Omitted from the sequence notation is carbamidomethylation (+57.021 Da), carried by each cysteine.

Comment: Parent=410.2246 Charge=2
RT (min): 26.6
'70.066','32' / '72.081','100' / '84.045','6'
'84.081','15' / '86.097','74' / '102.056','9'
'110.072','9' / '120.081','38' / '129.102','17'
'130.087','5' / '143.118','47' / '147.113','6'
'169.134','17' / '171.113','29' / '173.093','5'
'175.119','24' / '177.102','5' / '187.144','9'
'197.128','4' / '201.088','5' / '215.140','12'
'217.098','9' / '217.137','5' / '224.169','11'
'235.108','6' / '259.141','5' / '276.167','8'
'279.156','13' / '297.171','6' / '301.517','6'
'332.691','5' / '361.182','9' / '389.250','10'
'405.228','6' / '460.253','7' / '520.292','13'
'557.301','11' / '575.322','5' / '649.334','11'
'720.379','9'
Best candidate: VAEMLTR
ID confidence: confident, 99%
Monoisotopic mass: 818.4320 Da
Precursor mass error: +3.2 ppm
Intensity explained: 61%
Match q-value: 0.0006
Observed mass: 818.435 Da
Assignments:
72.081	V immonium
84.045	E-H2O immonium
86.097	L/I immonium
102.056	E immonium
143.118	a2
171.113	b2
173.093	AE-CO internal
175.119	y1
187.144	LT-CO internal
197.128	LT-H2O internal
201.088	AE internal
215.140	LT internal
259.141	y2-NH3
276.167	y2
389.250	y3
520.292	y4
649.334	y5
720.379	y6

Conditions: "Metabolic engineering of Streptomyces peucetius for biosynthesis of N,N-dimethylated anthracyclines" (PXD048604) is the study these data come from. The sample originates from Streptomyces peucetius subsp. caesius. The digest was prepared with trypsin. Setup: Q Exactive HF, HCD.